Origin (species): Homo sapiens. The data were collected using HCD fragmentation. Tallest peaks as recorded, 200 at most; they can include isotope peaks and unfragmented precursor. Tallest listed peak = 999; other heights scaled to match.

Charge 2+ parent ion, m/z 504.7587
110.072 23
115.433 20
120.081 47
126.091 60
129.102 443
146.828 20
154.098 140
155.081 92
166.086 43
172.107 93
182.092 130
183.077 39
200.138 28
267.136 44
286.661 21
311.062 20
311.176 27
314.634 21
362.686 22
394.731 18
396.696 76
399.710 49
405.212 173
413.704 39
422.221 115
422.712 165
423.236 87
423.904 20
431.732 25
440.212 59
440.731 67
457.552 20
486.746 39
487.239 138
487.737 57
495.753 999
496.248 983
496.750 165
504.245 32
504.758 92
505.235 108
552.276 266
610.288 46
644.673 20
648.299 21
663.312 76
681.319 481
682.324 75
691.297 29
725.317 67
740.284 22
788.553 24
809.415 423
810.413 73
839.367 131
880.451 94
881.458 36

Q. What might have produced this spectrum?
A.
1. QAKEERTF [confident, 99%]

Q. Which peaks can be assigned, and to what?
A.
120.081	imm F
166.086	y1
172.107	a2
182.092	b2-H2O
183.077	b2-NH3
200.138	int(AK)
267.136	y2
362.686	b6-H2O²⁺
396.696	y6-NH3²⁺
405.212	y6²⁺
413.704	b7-NH3²⁺
422.221	b7²⁺
423.236	y3
440.212	b4-NH3
440.731	y7²⁺
495.753	prec-H2O²⁺
496.248	prec-NH3²⁺
496.750	prec-NH3²⁺ iso1
504.758	prec²⁺
552.276	y4
663.312	y5-H2O
681.319	y5
682.324	y5 iso1
809.415	y6
810.413	y6 iso1
880.451	y7
881.458	y7 iso1

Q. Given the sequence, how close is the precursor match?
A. The deviation from the calculated m/z of 504.7591 is -0.8 ppm.